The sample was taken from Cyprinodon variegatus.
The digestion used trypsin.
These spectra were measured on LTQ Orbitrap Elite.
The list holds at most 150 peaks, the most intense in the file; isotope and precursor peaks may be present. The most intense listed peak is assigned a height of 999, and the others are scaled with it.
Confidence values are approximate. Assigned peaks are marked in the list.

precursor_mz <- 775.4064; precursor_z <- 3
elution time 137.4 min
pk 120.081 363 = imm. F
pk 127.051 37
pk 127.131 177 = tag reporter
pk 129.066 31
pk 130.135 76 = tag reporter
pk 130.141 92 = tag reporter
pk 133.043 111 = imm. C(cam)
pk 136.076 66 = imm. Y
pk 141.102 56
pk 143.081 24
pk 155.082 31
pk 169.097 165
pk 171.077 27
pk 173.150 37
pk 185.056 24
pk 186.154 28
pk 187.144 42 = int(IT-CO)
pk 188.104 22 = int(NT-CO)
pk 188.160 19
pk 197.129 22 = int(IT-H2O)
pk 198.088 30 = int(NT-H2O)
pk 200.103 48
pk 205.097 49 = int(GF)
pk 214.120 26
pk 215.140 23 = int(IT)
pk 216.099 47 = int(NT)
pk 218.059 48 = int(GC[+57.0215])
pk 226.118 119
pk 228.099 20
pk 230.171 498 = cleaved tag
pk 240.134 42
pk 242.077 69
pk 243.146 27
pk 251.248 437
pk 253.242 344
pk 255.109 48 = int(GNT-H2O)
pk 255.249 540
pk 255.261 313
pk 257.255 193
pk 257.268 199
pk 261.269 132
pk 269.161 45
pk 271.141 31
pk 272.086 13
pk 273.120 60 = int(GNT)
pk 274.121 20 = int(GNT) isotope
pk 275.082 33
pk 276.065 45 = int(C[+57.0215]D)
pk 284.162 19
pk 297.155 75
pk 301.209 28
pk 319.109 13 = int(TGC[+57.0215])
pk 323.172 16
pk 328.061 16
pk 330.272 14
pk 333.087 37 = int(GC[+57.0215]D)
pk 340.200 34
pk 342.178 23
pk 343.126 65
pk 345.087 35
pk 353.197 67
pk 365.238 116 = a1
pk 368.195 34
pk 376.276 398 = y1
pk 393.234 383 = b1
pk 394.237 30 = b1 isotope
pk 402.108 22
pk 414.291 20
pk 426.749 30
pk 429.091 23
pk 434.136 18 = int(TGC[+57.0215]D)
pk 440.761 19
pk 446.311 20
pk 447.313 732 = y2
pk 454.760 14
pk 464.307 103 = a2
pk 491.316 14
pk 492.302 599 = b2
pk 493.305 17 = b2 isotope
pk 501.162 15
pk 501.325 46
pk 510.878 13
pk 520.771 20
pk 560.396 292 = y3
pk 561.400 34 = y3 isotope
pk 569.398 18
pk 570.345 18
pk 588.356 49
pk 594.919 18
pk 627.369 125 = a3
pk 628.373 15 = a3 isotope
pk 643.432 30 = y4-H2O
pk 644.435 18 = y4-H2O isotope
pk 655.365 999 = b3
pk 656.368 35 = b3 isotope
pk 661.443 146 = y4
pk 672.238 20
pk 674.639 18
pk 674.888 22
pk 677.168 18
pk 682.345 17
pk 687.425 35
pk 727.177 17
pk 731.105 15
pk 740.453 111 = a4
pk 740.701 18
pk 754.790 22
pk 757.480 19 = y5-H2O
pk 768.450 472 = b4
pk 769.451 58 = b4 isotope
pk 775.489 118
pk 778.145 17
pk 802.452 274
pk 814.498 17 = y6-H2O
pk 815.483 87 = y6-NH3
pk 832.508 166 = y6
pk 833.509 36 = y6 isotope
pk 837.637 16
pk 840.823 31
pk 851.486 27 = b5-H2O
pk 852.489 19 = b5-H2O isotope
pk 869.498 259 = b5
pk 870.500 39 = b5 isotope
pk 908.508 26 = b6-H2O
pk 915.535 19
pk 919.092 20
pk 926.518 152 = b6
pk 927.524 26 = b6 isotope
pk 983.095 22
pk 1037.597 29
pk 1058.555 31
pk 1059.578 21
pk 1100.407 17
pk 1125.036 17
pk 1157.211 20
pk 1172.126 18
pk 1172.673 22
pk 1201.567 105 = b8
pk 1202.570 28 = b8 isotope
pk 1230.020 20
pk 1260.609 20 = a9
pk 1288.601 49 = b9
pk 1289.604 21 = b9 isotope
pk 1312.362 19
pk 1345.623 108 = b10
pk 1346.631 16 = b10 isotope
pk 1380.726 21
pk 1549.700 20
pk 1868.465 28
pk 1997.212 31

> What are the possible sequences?
1) [+229.1629]-YVYITGC[+57.0215]DSGFGNTLAK[+229.1629]	99%

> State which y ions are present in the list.
y1, y2, y3, y4 and y6.